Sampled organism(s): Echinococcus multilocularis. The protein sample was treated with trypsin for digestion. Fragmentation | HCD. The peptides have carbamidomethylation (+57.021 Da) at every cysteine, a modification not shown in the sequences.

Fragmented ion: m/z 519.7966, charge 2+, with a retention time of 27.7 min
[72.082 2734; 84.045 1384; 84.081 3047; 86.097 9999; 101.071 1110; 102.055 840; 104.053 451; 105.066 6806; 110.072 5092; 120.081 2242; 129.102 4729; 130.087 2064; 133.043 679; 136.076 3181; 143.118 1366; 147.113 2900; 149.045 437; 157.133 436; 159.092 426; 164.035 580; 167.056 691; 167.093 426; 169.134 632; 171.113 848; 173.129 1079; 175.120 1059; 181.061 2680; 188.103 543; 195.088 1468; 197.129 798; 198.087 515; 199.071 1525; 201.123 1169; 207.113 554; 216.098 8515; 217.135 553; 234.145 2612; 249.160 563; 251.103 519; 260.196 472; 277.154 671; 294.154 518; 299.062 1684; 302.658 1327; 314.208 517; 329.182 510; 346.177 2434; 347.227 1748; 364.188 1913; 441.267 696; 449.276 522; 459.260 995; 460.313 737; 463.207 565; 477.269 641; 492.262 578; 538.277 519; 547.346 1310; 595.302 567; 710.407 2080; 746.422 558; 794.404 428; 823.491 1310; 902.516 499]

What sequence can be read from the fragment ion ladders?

The precursor at m/z 519.7966, charge 2+, has a neutral mass of 1037.579 Da.

From a start of water plus a proton (19.018), the y ions read from the C-terminal end:
y1 147.113: +128.095 = K
y2 234.145: +87.032 = S
y3 347.227: +113.082 = L/I
y4 460.313: +113.086 = L/I
y5 547.346: +87.033 = S
y6 710.407: +163.061 = Y
y7 823.491: +113.084 = L/I
Mass difference, last y ion to MH+: 215.09 = a gap, perhaps N + T, or Q + S

Reading from the N-terminal end, the b series starts at a proton (1.007):
b2 216.098: +215.091 = a gap, perhaps N + T, or Q + S
b3 329.182: +113.084 = L/I

Sequence with mass gaps: <gap 215.091>LYSLLSK. Each L may be isoleucine.

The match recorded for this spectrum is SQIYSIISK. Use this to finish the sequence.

- SQ: calculated 215.091, observed 215.091
The peptide's calculated mass is 1037.576 Da.

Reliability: 0.99
What each peak is:
m/z 86.10: immonium L/I
m/z 216.10: b2+
m/z 129.10: y1-H2O+
m/z 136.08: immonium Y
m/z 84.08: immonium K-NH3
m/z 147.11: y1+
m/z 234.15: y2+
m/z 346.18: internal IYS-H2O
m/z 710.41: y6+
m/z 130.09: y1-NH3+
m/z 364.19: internal IYS
m/z 347.23: y3+
m/z 199.07: b2-NH3+
m/z 84.05: immonium Q-NH3
m/z 547.35: y5+
m/z 823.49: y7+
m/z 101.07: immonium Q
m/z 460.31: y4+
m/z 477.27: internal IYSI
m/z 188.10: a2+
m/z 314.21: internal SII
m/z 198.09: b2-H2O+
m/z 329.18: b3+